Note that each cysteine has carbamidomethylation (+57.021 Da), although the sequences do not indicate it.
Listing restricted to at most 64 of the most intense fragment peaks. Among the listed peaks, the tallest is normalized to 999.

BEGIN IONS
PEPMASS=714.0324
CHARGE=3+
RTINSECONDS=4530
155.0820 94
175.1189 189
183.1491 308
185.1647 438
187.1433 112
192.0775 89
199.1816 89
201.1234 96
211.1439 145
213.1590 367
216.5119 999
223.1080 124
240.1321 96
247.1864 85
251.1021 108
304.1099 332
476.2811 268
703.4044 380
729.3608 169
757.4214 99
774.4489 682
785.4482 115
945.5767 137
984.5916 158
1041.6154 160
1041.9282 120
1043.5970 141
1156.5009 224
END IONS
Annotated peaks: y1 +R = 175.1189, y4 +STL = 476.2811, y6 +NL = 703.4044, y7 +A = 774.4489, y9 +PI = 984.5916, y10 +G = 1041.6154, b2 +IP = 211.1439, b11 = 1156.5009, y7-NH3 = 757.4214, a2 = 183.1491, int PG = 155.0820, int LS = 201.1234
Putative IDs:
1. IPGFEHASMEGPIANLSTLR (confidence 90%)
Modified residues: none
Formula: C94H150N26O29S
Monoisotopic mass: 2139.0783 Da
Error: -1.4 ppm
Matched intensity: 44%
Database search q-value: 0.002
From protein: Cilia- and flagella-associated protein 36 (CFAP36, Q3ZC62)
Protein positions: 217-236
Species: Bos taurus
Precursor neutral mass: 2139.075 Da

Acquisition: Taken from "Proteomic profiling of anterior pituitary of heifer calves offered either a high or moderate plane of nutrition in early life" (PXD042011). Derived from Bos taurus. Recorded for this sample: material: anterior pituitary; treatment: high plane of nutrition; time: 21 weeks of age. Protease: trypsin. Data were collected with HCD fragmentation on Q Exactive HF.